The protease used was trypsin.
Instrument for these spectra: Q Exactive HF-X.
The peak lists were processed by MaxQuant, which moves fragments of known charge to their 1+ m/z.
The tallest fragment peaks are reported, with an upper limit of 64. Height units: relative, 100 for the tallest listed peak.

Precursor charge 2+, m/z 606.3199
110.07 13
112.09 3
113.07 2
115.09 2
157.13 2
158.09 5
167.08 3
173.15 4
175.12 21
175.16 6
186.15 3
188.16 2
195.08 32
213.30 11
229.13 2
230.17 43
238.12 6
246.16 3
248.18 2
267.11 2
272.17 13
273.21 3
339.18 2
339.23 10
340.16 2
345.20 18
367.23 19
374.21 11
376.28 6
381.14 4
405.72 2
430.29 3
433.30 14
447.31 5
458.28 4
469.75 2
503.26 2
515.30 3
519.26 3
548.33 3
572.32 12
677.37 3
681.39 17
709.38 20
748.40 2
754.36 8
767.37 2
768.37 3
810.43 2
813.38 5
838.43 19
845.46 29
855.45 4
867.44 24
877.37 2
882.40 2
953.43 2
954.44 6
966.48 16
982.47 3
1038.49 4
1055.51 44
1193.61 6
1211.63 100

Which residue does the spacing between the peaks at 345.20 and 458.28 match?
The observed gap, 113.08, agrees with the residue mass of leucine or isoleucine (L/I), 113.08.

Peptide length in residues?
9 residues.

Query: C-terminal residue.
Arginine, i.e. R.

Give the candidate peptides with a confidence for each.
(tmt)-DLGGHEQAR (confident)

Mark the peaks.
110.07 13 imm. H
112.09 3 imm. R-NH3
113.07 2 n/a
115.09 2 n/a
157.13 2 n/a
158.09 5 y_1-NH3
167.08 3 n/a
173.15 4 n/a
175.12 21 y_1
175.16 6 n/a
186.15 3 n/a
188.16 2 n/a
195.08 32 n/a
213.30 11 n/a
229.13 2 y_2-NH3
230.17 43 cleaved tag
238.12 6 n/a
246.16 3 y_2
248.18 2 n/a
267.11 2 n/a
272.17 13 n/a
273.21 3 n/a
339.18 2 n/a
339.23 10 n/a
340.16 2 n/a
345.20 18 b_1
367.23 19 n/a
374.21 11 y_3
376.28 6 n/a
381.14 4 n/a
405.72 2 n/a
430.29 3 a_2
433.30 14 n/a
447.31 5 n/a
458.28 4 b_2
469.75 2 n/a
503.26 2 y_4
515.30 3 b_3
519.26 3 b_8^2+
548.33 3 n/a
572.32 12 b_4
677.37 3 n/a
681.39 17 a_5
709.38 20 b_5
748.40 2 n/a
754.36 8 y_7
767.37 2 n/a
768.37 3 n/a
810.43 2 a_6
813.38 5 n/a
838.43 19 b_6
845.46 29 n/a
855.45 4 n/a
867.44 24 y_8
877.37 2 n/a
882.40 2 n/a
953.43 2 n/a
954.44 6 n/a
966.48 16 b_7
982.47 3 n/a
1038.49 4 n/a
1055.51 44 n/a
1193.61 6 n/a
1211.63 100 prec

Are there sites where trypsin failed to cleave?
It has none.